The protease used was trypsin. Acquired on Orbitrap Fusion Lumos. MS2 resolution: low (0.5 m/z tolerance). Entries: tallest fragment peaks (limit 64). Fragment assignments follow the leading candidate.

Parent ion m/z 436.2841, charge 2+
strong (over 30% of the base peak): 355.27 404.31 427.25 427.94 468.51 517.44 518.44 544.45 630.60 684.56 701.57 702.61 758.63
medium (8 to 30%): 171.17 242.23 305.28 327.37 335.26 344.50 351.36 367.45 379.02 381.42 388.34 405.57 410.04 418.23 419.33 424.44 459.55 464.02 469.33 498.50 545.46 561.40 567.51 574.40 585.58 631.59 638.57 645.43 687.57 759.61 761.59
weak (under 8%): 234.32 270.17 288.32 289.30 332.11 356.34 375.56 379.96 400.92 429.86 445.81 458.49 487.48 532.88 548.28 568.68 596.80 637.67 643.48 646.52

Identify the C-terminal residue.
Lysine, i.e. K.

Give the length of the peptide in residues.
Residues: 9.

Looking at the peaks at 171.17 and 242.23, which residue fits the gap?
The residue matching the gap of 71.06 is alanine (A), residue mass 71.04.

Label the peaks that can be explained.
171.17 is b2; 234.32 is y2; 242.23 is b3; 288.32 is y3-NH3; 305.28 is y3; 327.37 is a4; 351.36 is y7++; 355.27 is b4; 356.34 is b4 isotope; 404.31 is y4; 427.25 is precursor-H2O++; 468.51 is b5; 469.33 is b5 isotope; 517.44 is y5; 518.44 is y5 isotope; 567.51 is b6; 568.68 is b6 isotope; 630.60 is y6; 631.59 is y6 isotope; 638.57 is b7; 701.57 is y7; 702.61 is y7 isotope; 758.63 is y8; 759.61 is y8 isotope

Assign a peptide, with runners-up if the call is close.
- LGALIVASK 99%

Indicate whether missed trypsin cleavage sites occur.
None.

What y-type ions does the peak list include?
y2, y3, y4, y5, y6, y7 and y8.

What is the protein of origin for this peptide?
AMP-dependent synthetase/ligase domain-containing protein (SELMODRAFT_76207, D8QS48), residues 536 to 544; number of other genes with the same peptide: 1.

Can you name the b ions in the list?
b2, b3, b4, b5, b6 and b7.